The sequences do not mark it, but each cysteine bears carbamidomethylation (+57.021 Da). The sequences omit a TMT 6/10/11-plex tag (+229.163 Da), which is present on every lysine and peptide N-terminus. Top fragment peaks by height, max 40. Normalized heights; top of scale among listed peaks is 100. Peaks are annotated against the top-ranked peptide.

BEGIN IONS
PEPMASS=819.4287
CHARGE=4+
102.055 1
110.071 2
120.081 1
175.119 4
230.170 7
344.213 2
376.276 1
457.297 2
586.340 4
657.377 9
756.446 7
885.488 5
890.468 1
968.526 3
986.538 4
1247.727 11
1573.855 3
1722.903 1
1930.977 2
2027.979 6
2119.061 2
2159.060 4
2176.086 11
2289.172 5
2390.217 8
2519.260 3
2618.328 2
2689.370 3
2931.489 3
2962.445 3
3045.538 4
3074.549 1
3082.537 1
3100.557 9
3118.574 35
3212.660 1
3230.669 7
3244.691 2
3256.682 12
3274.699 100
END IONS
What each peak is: imm. E (102.055); y1 (175.119); intact tag (230.170); b1 (344.213); b2 (457.297); b3 (586.340); b4 (657.377); b5 (756.446); b6 (885.488); y8 (890.468); b7-H2O (968.526); b7 (986.538); y9 (1247.727); y15 (1930.977); b17 (2027.979); y17 (2119.061); y18-NH3 (2159.060); y18 (2176.086); y19 (2289.172); y20 (2390.217); y21 (2519.260); y22 (2618.328); y23 (2689.370); y25 (2931.489); parent (3274.699)
ID: NLEAVETLGSTSVICSDKTGTLTQNR and a sodium ion in place of a proton (+21.982 Da), position not fixed by the fragments
P(correct): 90%
Protein's organism: Homo sapiens; Observed mass: 3273.686 Da

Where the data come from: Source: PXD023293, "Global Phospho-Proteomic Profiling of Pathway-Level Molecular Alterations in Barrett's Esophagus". This sample is of Homo sapiens origin. Proteolysis: trypsin. MS instrument: Q Exactive HF-X. These are deconvoluted peaks, so an ion of higher charge, the precursor included, can appear at its 1+ m/z.